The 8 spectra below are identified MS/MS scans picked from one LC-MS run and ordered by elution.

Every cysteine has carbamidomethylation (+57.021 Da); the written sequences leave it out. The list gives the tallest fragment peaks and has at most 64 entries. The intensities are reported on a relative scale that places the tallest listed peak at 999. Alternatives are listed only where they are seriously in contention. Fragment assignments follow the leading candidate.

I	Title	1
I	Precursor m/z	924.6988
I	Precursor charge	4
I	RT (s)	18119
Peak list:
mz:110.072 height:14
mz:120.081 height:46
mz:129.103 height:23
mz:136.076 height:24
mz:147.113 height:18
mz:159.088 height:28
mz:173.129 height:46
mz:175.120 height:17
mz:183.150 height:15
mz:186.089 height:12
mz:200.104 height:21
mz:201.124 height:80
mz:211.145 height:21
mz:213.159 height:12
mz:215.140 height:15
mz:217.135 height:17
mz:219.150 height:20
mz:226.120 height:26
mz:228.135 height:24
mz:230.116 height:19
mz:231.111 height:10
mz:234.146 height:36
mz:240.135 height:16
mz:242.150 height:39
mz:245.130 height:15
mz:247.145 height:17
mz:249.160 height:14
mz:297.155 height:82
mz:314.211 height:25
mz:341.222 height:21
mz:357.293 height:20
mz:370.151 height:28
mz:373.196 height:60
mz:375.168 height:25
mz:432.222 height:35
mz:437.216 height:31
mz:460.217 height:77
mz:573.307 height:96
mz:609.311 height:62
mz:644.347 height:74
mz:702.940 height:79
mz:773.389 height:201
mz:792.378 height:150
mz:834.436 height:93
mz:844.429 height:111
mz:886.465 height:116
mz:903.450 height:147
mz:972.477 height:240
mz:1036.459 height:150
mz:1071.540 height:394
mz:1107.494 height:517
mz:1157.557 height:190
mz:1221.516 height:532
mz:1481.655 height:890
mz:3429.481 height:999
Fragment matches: {"129.103": "y1-H2O", "136.076": "Y immonium", "147.113": "y1", "173.129": "a2", "201.124": "b2", "234.146": "y2", "297.155": "int PAQ", "314.211": "b3", "341.222": "int QVI", "373.196": "int IQM", "375.168": "int PYN", "573.307": "int PAQYI", "644.347": "int PAQYIA", "792.378": "y7", "1107.494": "y10", "1221.516": "y11", "1481.655": "y13"}
Sequences that fit:
  SLIPAQYIAEAQVIQMLQGCPYNGEEGEEKDSK (90%)
Modifications: only the fixed ones
Elemental formula: C159H251N41O56S2
Theoretical neutral mass: 3694.7495 Da
Bonds covered: 8 of 32
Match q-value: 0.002
Protein's organism: Toxoplasma gondii
Neutral mass: 3694.766 Da

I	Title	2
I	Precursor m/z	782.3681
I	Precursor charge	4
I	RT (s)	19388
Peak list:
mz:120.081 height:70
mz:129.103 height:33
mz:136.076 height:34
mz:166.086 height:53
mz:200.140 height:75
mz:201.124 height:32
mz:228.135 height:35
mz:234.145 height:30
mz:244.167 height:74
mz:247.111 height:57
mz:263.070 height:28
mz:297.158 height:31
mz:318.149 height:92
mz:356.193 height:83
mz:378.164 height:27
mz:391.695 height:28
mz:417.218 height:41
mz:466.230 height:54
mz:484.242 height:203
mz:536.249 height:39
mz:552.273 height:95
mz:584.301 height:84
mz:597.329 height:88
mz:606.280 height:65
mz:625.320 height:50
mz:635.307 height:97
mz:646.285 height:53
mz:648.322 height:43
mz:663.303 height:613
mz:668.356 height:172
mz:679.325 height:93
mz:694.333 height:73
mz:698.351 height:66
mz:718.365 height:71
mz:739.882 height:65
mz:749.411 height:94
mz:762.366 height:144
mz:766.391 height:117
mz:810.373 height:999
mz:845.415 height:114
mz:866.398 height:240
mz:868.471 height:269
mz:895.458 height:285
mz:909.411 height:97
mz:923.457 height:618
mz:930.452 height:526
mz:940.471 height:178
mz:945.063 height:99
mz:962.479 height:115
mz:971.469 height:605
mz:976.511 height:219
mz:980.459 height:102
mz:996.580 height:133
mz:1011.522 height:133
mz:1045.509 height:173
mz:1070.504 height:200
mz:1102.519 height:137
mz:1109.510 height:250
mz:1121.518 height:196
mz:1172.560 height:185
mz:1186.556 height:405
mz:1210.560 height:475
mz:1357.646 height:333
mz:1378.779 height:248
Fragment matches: {"120.081": "F immonium", "129.103": "y1-H2O", "201.124": "int SI", "263.070": "int M[+15.9949]D", "635.307": "a5", "646.285": "b5-NH3", "648.322": "y5", "663.303": "b5", "679.325": "y11++", "762.366": "y6", "810.373": "b6", "866.398": "y14++", "895.458": "a7", "909.411": "y7", "923.457": "b7", "962.479": "y16-H2O++", "971.469": "y16++", "1070.504": "b8", "1102.519": "y18++", "1109.510": "y9", "1121.518": "b9-CH4SO", "1210.560": "y10", "1357.646": "y11"}
Sequences that fit:
  RAFCQFIM[+15.9949]DPICTLFTSIM[+15.9949]NDEKEK (99%)
Modifications: oxidation on M8 and oxidation on M19
Elemental formula: C135H212N34O43S4
Theoretical neutral mass: 3125.4330 Da
Bonds covered: 12 of 24
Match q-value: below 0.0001
Protein's organism: Toxoplasma gondii
Neutral mass: 3125.443 Da

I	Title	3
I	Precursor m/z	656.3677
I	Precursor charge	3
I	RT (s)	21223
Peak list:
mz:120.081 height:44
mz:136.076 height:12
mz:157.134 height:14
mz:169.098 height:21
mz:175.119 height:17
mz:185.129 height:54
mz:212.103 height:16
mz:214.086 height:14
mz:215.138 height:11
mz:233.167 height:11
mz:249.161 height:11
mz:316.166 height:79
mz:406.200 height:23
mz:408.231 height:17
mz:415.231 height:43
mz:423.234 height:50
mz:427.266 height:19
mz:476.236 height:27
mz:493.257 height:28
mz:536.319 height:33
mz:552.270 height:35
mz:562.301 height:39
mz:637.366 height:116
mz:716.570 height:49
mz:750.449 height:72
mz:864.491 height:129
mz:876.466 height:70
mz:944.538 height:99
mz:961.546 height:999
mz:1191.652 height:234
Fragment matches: {"120.081": "F immonium", "157.134": "a2", "169.098": "int PA", "175.119": "y1", "185.129": "b2", "212.103": "int PN", "215.138": "int LT", "316.166": "int PAF", "415.231": "int PAFV", "423.234": "y3", "536.319": "y4", "562.301": "int PAFVF", "637.366": "y5", "750.449": "y6", "864.491": "y7", "961.546": "y8", "1191.652": "y10-CH4SO"}
Sequences that fit:
  IALPAFVFM[+15.9949]PNLTIFTR (99%)
Modifications: oxidation on M9
Elemental formula: C95H147N21O22S
Theoretical neutral mass: 1966.0750 Da
Bonds covered: 8 of 16
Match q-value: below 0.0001
Protein's organism: Toxoplasma gondii
Neutral mass: 1966.081 Da

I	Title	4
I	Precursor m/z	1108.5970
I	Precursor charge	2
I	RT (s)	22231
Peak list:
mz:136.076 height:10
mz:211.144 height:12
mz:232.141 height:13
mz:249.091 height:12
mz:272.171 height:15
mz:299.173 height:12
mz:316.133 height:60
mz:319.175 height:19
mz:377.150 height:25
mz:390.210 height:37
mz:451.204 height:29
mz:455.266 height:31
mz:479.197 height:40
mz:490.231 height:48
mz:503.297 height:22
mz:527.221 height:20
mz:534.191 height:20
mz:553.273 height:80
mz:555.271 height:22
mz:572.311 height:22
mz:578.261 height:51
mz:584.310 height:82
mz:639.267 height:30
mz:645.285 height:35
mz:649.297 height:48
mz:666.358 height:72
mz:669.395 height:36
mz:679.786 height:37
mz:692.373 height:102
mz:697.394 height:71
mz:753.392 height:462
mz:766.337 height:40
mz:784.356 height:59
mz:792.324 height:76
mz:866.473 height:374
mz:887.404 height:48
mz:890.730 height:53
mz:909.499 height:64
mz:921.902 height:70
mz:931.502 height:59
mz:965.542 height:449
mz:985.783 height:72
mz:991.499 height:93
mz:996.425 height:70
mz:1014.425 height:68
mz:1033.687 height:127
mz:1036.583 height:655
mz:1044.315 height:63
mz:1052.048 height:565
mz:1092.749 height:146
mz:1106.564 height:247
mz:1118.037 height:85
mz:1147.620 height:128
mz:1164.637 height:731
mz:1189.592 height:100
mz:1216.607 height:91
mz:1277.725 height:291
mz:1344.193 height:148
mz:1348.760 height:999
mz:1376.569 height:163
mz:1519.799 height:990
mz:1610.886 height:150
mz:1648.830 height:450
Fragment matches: {"136.076": "Y immonium", "211.144": "b2", "272.171": "y2", "455.266": "b4", "584.310": "int PPFLE", "669.395": "a6", "692.373": "y6", "697.394": "b6", "1052.048": "y18++", "1147.620": "y10", "1519.799": "y13", "1648.830": "y14"}
Sequences that fit:
  LPPFLEPFQQLVDTYGVPR (90%)
Modifications: none
Elemental formula: C106H158N24O28
Theoretical neutral mass: 2215.1677 Da
Bonds covered: 8 of 18
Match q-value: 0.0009
Protein's organism: Toxoplasma gondii
Neutral mass: 2215.179 Da

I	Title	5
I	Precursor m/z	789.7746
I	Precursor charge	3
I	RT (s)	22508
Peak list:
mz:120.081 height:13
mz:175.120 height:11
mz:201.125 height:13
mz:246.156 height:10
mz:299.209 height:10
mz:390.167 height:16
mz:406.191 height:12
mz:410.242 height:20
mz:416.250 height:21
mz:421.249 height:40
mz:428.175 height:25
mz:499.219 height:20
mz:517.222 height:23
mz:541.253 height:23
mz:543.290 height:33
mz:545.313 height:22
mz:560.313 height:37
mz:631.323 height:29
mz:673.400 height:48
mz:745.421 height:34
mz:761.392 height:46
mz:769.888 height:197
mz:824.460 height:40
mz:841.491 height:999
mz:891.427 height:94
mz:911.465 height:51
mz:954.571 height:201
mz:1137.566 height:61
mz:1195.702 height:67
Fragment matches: {"120.081": "F immonium", "175.120": "y1", "410.242": "int PLAQ", "421.249": "y8++", "428.175": "b5-H2O", "499.219": "b6-H2O", "517.222": "b6", "543.290": "y5-NH3", "560.313": "y5", "673.400": "y6", "824.460": "y8-NH3", "841.491": "y8", "891.427": "b10", "954.571": "y9", "1195.702": "y11"}
Sequences that fit:
  SASEAALGGFPLAQLLPALAQSVR (90%)
Modifications: none
Elemental formula: C106H175N29O32
Theoretical neutral mass: 2366.2958 Da
Bonds covered: 8 of 23
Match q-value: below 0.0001
Protein's organism: Toxoplasma gondii
Neutral mass: 2366.302 Da

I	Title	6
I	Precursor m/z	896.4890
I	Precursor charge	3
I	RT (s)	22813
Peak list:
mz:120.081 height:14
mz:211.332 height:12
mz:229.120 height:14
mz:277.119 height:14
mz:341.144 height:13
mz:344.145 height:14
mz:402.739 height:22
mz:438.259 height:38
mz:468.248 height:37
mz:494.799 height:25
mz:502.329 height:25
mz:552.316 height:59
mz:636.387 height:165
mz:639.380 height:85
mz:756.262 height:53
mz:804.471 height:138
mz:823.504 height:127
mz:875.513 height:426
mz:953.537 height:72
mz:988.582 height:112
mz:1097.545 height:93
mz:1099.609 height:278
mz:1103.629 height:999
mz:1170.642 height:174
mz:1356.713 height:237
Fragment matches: {"120.081": "F immonium", "229.120": "int LD", "277.119": "int FE", "344.145": "int DVE", "402.739": "b8++", "438.259": "b9++", "468.248": "int PAALD", "494.799": "b10++", "502.329": "y4", "552.316": "b11++", "636.387": "b6", "639.380": "y5", "804.471": "b8", "823.504": "y7", "875.513": "b9", "988.582": "b10", "1099.609": "y9", "1103.629": "b11", "1170.642": "y10", "1356.713": "y12"}
Sequences that fit:
  RPPLTAPAALDVEDAAFEALHLLEK (90%)
Modifications: none
Elemental formula: C122H195N31O37
Theoretical neutral mass: 2686.4330 Da
Bonds covered: 11 of 24
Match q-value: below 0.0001
Protein's organism: Toxoplasma gondii
Neutral mass: 2686.445 Da

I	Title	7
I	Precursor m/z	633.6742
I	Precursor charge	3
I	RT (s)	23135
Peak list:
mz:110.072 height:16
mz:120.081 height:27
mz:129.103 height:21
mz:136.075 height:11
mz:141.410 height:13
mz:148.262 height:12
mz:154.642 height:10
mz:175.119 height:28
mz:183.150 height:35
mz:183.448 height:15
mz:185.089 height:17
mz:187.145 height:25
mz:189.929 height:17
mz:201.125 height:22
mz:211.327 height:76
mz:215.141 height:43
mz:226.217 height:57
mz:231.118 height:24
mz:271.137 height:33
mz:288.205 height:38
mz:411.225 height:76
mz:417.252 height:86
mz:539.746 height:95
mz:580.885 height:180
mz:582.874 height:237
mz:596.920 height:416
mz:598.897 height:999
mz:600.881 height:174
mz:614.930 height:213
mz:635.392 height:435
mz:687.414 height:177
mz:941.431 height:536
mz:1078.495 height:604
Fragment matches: {"110.072": "H immonium", "120.081": "F immonium", "175.119": "y1", "288.205": "y2", "411.225": "int PLEA", "417.252": "y3", "539.746": "y8++", "941.431": "y7", "1078.495": "y8"}
Sequences that fit:
  LLPLEALAHDFFDELR (90%)
Modifications: none
Elemental formula: C89H135N21O25
Theoretical neutral mass: 1897.9938 Da
Bonds covered: 5 of 15
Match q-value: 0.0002
Protein's organism: Toxoplasma gondii
Neutral mass: 1898.001 Da

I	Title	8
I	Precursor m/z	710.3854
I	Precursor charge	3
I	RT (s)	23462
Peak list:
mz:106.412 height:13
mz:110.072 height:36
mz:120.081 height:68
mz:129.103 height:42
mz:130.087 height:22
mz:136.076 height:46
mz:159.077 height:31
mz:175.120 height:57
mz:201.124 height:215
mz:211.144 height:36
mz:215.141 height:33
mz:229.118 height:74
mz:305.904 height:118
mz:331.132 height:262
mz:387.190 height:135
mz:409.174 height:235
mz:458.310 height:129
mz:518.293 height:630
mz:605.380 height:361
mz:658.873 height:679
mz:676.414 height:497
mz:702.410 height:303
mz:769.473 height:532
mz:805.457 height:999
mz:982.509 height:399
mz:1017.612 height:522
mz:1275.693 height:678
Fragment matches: {"120.081": "F immonium", "175.120": "y1", "201.124": "a2", "211.144": "int PL", "229.118": "b2", "458.310": "y4", "605.380": "y5", "676.414": "y6", "805.457": "y7", "1017.612": "y9"}
Sequences that fit:
  DLADPLVMQELVEAFLVAR (90%)
Modifications: none
Elemental formula: C96H157N23O29S
Theoretical neutral mass: 2128.1238 Da
Bonds covered: 7 of 18
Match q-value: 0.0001
Protein's organism: Toxoplasma gondii
Neutral mass: 2128.134 Da

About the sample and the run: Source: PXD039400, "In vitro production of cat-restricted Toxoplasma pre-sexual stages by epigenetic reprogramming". Organisms in this study: Homo sapiens and Toxoplasma gondii RH. Experimental condition: strain: RH AP2XII-1 mAID / AP2XI-2 mAID; material: infected human foreskin fibroblast cells; genotype: AP2XII-1 and AP2XI-2 conditional double knockdown (auxin-inducible degron); treatment: indole-3-acetic acid (AP2 depletion); time: 48 h; medium: DMEM with 10% fetal bovine serum. Enzyme: trypsin. Recorded on Q Exactive HF.